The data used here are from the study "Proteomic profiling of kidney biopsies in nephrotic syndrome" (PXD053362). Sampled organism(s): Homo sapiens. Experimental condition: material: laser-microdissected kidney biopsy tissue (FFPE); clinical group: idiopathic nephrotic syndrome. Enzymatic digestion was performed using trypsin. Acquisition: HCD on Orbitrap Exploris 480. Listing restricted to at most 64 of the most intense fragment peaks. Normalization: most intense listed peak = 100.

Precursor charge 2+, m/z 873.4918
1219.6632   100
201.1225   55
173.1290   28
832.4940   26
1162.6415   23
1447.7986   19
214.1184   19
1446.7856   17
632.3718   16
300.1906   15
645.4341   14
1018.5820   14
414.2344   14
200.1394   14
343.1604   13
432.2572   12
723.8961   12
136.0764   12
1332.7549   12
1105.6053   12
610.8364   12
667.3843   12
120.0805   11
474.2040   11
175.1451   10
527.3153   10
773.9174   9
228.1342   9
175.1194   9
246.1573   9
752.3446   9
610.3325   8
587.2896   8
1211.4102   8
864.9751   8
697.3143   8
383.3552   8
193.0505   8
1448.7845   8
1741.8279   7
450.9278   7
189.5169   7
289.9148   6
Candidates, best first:
#1 SLVNLGGSK[+58.0055]SISISVAR: favoured
Precursor neutral mass: 1744.969 Da
Marked peaks: 175.1194 (y1+); 246.1573 (y2+); 432.2572 (y4+); 632.3718 (y6+); 832.4940 (y8+); 1018.5820 (y9+); 1105.6053 (y10+); 1162.6415 (y11+); 1219.6632 (y12+); 610.3325 (y12++); 1332.7549 (y13+); 1446.7856 (y14+); 723.8961 (y14++); 201.1225 (b2+); 300.1906 (b3+); 414.2344 (b4+); 527.3153 (b5+); 173.1290 (a2+); 864.9751 (precursor-NH3++); 200.1394 (internal NL-CO); 214.1184 (internal VN); 228.1342 (internal NL); 610.8364 (y12++ iso1); 1447.7986 (y14+ iso1)